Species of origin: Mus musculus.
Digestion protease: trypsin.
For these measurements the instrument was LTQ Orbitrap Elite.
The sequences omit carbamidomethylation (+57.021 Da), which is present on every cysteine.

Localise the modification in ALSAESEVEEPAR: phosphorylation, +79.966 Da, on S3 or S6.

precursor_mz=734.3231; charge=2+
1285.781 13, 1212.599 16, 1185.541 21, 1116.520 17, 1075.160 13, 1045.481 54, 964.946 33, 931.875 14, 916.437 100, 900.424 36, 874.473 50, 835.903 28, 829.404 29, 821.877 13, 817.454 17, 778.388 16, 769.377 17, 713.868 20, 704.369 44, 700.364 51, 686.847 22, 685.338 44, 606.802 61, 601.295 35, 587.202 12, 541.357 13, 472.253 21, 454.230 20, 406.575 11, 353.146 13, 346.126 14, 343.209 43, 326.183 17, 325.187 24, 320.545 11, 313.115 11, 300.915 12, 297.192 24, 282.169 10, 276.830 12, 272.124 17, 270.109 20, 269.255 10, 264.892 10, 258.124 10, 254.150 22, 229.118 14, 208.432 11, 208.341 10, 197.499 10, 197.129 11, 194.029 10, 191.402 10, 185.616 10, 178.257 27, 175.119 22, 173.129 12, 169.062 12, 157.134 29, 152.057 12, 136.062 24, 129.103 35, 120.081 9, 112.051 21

The modification is assigned to S3: ALS[+79.9663]AESEVEEPAR. The observation of y8 at 916.437, y9 at 1045.481 and y10 at 1116.520 is consistent with S3 and inconsistent with S6.

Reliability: 0.99
Labelled peaks:
- 916.437: y8
- 1045.481: y9
- 700.364: y6
- 685.338: prec-H3PO4++
- 343.209: y3
- 601.295: y5
- 157.134: a2
- 829.404: y7
- 325.187: b4-H3PO4
- 254.150: b3-H3PO4
- 175.119: y1
- 1185.541: y11-H3PO4
- 472.253: y4
- 454.230: b5-H3PO4
- 326.183: y3-NH3
- 769.377: b8-H3PO4
- 1116.520: y10
- 229.118: EV internal
- 346.126: ESE internal